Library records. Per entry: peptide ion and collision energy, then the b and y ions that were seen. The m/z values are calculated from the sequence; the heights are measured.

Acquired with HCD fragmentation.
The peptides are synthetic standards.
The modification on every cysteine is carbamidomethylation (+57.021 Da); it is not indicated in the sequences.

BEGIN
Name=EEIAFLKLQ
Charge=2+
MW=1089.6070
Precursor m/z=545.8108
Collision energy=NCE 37
Ion m/z, INTENSITY, Ion
147.076, 25, y1
259.092, 100, b2
260.160, 28, y2
372.177, 12, b3
388.255, 65, y3
443.214, 5, b4
501.340, 43, y4
590.282, 2, b5
648.408, 36, y5
719.445, 31, y6
832.529, 5, y7
944.545, 2, b8
END

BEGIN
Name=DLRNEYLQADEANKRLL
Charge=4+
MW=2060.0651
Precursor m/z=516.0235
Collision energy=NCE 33
Ion m/z, INTENSITY, Ion
132.102, 27, y1
229.118, 13, b2
245.186, 6, y2
265.195, 1, y4^2+
314.656, 13, b5^2+
322.216, 4, y5^2+
357.735, 11, y6^2+
385.219, 15, b3
396.188, 5, b6^2+
401.287, 13, y3
422.256, 23, y7^2+
424.242, 3, y11^3+
452.730, 2, b7^2+
478.596, 5, y12^3+
479.769, 28, y8^2+
499.262, 16, b4
515.288, 87, y9^2+
529.382, 9, y4
579.317, 74, y10^2+
611.659, 7, y15^3+
628.305, 100, b5
635.859, 46, y11^2+
649.353, 3, y16^3+
714.462, 15, y6
717.391, 8, y12^2+
791.368, 55, b6
843.505, 11, y7
904.452, 7, b7
958.532, 12, y8
1029.569, 14, y9
END

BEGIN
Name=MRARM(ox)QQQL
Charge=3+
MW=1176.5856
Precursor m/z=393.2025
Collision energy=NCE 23
Ion m/z, INTENSITY, Ion
132.102, 16, y1
258.147, 1, b4^2+
260.160, 2, y2
331.665, 4, b5^2+
395.694, 39, b6^2+
445.729, 19, y7^2+
459.723, 100, b7^2+
523.753, 94, b8^2+
END

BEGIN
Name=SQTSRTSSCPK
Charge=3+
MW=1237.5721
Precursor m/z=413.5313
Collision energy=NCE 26
Ion m/z, INTENSITY, Ion
147.113, 1, y1
216.098, 11, b2
244.166, 6, y2
317.146, 1, b3
404.196, 1, y3
418.208, 2, y7^2+
461.724, 10, y8^2+
491.228, 2, y4
512.248, 100, y9^2+
546.741, 1, b10^2+
576.277, 7, y10^2+
578.260, 1, y5
679.308, 1, y6
END

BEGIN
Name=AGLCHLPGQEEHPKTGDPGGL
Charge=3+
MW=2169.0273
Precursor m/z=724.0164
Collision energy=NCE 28
Ion m/z, INTENSITY, Ion
132.102, 12, y1
189.123, 21, y2
242.150, 6, b3
246.145, 7, y3
343.198, 100, y4
421.224, 3, y9^2+
467.732, 4, b9^2+
489.754, 5, y10^2+
539.240, 30, b5
554.275, 3, y11^2+
616.294, 8, y7
652.324, 95, b6
665.304, 22, b12^2+
711.336, 9, y14^2+
713.830, 7, b13^2+
749.376, 4, b7
759.863, 48, y15^2+
777.878, 6, b14^2+
806.398, 5, b8
816.405, 12, y16^2+
841.441, 46, y9
856.912, 3, b16^2+
884.934, 9, y17^2+
914.426, 66, b17^2+
934.456, 5, b9
962.952, 4, b18^2+
964.950, 4, y18^2+
978.500, 8, y10
991.463, 7, b19^2+
1019.974, 7, b20^2+
1063.499, 6, b10
1192.542, 14, b11
1329.600, 13, b12
1426.653, 3, b13
1518.718, 6, y15
END

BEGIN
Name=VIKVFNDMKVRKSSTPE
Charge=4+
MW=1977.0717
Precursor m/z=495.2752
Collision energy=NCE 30
Ion m/z, INTENSITY, Ion
148.060, 38, y1
213.160, 26, b2
245.113, 100, y2
341.255, 7, b3
388.213, 3, y10^3+
440.323, 7, b4
452.248, 8, y8^2+
513.593, 3, y13^3+
516.296, 6, y9^2+
546.615, 7, y14^3+
578.663, 51, b15^3+
581.816, 11, y10^2+
589.314, 68, y15^3+
627.008, 22, y16^3+
639.330, 11, y11^2+
696.351, 11, y12^2+
769.885, 24, y13^2+
816.461, 7, b7
819.419, 42, y14^2+
END

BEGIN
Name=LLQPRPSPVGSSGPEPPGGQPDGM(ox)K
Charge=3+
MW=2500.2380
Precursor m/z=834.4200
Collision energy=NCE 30
Ion m/z, INTENSITY, Ion
147.113, 5, y1
227.175, 6, b2
351.170, 8, y3
355.234, 7, b3
451.705, 7, y9^2+
500.232, 100, y10^2+
563.249, 15, y5
613.280, 4, y12^2+
641.790, 6, y13^2+
748.329, 5, y7
751.902, 5, b15^2+
902.404, 16, y9
988.594, 8, b9
999.456, 56, y10
1045.615, 5, b10
1074.013, 4, y22^2+
1132.647, 6, b11
1219.679, 8, b12
1225.552, 6, y12
1276.701, 18, b13
1502.796, 23, b15
END

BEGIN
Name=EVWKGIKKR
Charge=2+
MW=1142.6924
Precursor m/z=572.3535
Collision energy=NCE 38
Ion m/z, INTENSITY, Ion
175.119, 55, y1
229.118, 7, b2
303.214, 7, y2
365.258, 14, y6^2+
431.309, 10, y3
458.298, 19, y7^2+
507.832, 5, y8^2+
544.393, 7, y4
600.314, 3, b5
601.414, 100, y5
729.509, 51, y6
915.589, 41, y7
969.588, 2, b8
END